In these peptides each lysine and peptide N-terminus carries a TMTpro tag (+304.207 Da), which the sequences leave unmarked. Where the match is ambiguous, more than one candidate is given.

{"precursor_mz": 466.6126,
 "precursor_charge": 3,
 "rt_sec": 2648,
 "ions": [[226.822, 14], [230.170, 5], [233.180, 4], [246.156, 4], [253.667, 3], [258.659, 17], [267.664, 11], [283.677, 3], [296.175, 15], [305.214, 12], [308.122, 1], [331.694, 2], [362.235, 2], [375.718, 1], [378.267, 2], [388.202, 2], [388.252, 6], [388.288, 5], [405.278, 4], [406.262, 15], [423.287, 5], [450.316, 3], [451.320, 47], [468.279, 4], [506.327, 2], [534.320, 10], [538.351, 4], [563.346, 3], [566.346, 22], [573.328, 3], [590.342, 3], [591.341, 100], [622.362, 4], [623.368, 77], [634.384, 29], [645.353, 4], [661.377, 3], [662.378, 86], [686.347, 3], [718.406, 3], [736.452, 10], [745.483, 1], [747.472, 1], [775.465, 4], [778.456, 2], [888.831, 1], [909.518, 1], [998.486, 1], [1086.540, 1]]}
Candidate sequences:
1) TQGALGDK (near certain)
Modified residues: only the fixed ones
Molecular formula: C48[13C]14H106N12[15N]4O19
Theoretical neutral mass: 1396.8171 Da
Precursor mass error: -0.8 ppm
Intensity explained: 76%
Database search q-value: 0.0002
Organism: Bdellovibrio bacteriovorus
Measured neutral mass: 1396.816 Da
Peak annotations: y2²⁺ at 283.68 | cleaved tag at 305.21 | a1 at 378.27 | b1 at 406.26 | y1 at 451.32 | a2 at 506.33 | b2 at 534.32 | a3 at 563.35 | y2 at 566.35 | b3-H2O at 573.33 | b3 at 591.34 | y3 at 623.37 | a4 at 634.38 | b4-NH3 at 645.35 | b4 at 662.38 | y4 at 736.45 | a5 at 747.47 | b5 at 775.47

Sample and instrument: Biological source: Bdellovibrio bacteriovorus HD100. Recorded for this sample: strain: HD100 and K-12 MG1655; material: cell pellet; genotype: wild type; medium: Ca/HEPES buffer. For digestion, trypsin was used. Instrument of acquisition: Orbitrap Fusion Lumos.